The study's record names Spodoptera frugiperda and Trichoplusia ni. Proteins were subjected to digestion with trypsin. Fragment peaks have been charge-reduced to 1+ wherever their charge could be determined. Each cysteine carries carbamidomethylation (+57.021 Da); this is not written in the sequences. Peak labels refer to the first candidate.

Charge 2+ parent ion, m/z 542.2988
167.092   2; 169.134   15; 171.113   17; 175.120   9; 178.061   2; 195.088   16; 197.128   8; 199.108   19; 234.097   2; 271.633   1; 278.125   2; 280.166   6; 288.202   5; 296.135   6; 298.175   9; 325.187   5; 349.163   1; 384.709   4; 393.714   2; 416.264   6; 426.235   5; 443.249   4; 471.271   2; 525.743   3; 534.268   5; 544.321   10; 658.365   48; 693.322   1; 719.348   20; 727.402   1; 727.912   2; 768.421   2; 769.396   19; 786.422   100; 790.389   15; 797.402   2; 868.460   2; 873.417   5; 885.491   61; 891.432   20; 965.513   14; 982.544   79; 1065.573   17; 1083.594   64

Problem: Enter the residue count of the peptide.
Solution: Length: 9 residues.

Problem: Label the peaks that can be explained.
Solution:
175.12  y1 +R
288.20  y2 +L
416.26  y3 +Q
544.32  y4 +Q
658.37  y5 +N
786.42  y6 +Q
393.71  y6++
885.49  y7 +V
443.25  y7++
982.54  y8 +P
199.11  b2 +TP
298.18  b3 +V
426.24  b4 +Q
769.40  y6-NH3
868.46  y7-NH3
965.51  y8-NH3
280.17  b3-H2O
171.11  a2
1083.59  precursor
169.13  int(PV-CO)
197.13  int(PV)
325.19  int(PVQ)

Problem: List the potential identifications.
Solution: {"TPVQNQQLR": 0.99}